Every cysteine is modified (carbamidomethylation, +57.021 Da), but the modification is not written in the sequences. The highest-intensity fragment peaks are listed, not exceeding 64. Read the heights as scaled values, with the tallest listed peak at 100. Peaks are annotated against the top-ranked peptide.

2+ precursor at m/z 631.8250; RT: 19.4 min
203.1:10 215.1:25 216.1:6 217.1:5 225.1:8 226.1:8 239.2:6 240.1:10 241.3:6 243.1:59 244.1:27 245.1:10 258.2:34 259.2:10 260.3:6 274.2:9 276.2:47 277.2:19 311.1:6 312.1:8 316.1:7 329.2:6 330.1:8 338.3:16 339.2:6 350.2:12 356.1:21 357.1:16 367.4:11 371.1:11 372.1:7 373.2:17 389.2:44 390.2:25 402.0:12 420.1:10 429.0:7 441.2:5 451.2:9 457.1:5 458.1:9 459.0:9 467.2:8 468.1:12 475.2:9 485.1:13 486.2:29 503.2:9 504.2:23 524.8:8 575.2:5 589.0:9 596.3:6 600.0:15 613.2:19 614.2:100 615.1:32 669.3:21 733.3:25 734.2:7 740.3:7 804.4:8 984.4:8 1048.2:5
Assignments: 215.1 b_2+ | 312.1 b_3-H2O+ | 330.1 b_3+ | 367.4 y_6++ | 373.2 y_3-NH3+ | 441.2 b_4-H2O+ | 459.0 b_4+ | 467.2 y_8++ | 524.8 y_9++ | 575.2 y_10++ | 733.3 y_6+ | 734.2 y_6+ isotope | 804.4 y_7+
Interpretation: LTDEAPM(ox)VSKR (prob. 90%)
PTMs: oxidation on M7
Molecular formula: C52H91N15O19S
Mass error: +1.4 ppm
Explained intensity: 15%
Bonds covered: 5 of 10
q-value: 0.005
Protein match: DEAD-box ATP-dependent RNA helicase CshA (cshA, P96614)
Location: 434-444
Taxon: Bacillus subtilis

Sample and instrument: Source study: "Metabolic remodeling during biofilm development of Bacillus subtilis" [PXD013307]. Organism of origin: Bacillus subtilis subsp. subtilis NCIB 3610 = ATCC 6051 = DSM 10. Experimental condition: strain: NCIB 3610; material: pellicle biofilm cells; time: 32 h. The digesting enzyme was trypsin. How were the ions fragmented? By HCD. Fragment m/z values are accurate only to about 0.5.